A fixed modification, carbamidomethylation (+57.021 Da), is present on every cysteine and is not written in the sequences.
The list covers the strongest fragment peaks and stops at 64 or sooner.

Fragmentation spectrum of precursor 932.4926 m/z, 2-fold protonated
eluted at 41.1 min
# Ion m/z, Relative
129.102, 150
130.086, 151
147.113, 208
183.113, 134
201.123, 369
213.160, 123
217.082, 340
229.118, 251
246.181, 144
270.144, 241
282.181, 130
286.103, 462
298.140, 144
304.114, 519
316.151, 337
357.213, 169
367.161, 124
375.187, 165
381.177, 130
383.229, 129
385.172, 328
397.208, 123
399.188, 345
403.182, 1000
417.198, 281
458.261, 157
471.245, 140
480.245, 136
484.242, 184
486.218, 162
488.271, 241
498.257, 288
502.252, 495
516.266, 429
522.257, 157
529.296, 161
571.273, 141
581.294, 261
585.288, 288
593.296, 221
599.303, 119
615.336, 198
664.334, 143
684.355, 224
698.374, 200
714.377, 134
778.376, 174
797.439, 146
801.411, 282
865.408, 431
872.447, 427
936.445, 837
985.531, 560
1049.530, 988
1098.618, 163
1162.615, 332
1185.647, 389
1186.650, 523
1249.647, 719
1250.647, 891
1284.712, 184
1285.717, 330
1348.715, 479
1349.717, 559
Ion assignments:
| m/z | ion |
|---|---|
| 147.113 | y1 |
| 246.181 | y2 |
| 522.257 | y4 |
| 593.296 | y5 |
| 664.334 | y6 |
| 778.376 | y7 |
| 865.408 | y8 |
| 936.445 | y9 |
| 1049.530 | y10 |
| 1162.615 | y11 |
| 1249.647 | y12 |
| 1348.715 | y13 |
| 201.123 | b2 |
| 417.198 | b4 |
| 516.266 | b5 |
| 615.336 | b6 |
| 129.102 | y1-18 |
| 130.086 | y1-17 |
| 357.213 | y3-18 |
| 458.261 | y4-64 |
| 529.296 | y5-64 |
| 714.377 | y7-64 |
| 801.411 | y8-64 |
| 872.447 | y9-64 |
| 985.531 | y10-64 |
| 1098.618 | y11-64 |
| 1185.647 | y12-64 |
| 1284.712 | y13-64 |
| 183.113 | b2-18 |
| 270.144 | b3-18 |
| 399.188 | b4-18 |
| 498.257 | b5-18 |
| 684.355 | b7-18 |
| 797.439 | b8-18 |
| 488.271 | a5 |
| 217.082 | int(SE) |
| 229.118 | int(EV) |
| 286.103 | int(SSE-18) |
| 298.140 | int(SEV-18) |
| 304.114 | int(SSE) |
| 316.151 | int(SEV) |
| 403.182 | int(SSEV) |
| 1186.650 | y12-64 13C |
| 1250.647 | y12 13C |
| 1349.717 | y13 13C |
Interpretation: ISSEVVSIIASNAAM[Oxidation]EVK (secure)
PTMs: oxidation on M15; Molecular formula: C79H138N20O29S; Calculated monoisotopic mass: 1862.9659 Da; Precursor error: +2.5 ppm; Backbone bonds with an ion: 14 of 17; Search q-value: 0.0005; Protein: Alkaline-shock protein (Cst_c07880, L7VM21); Location: 30-47; Residues the ladder does not order: I1-S2, S3-E4, M15-E16

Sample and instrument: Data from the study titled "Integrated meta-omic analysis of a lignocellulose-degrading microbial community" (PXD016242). Conditions of this sample: organism: SEM1b microbial consortium (Ruminiclostridium thermocellum, Coprothermobacter proteolyticus, Methanothermobacter thermautotrophicus and others); material: cells from culture; medium: spruce cellulose medium; time: 13 h. The digestion used trypsin. Spectra from Q Exactive, fragmentation method HCD.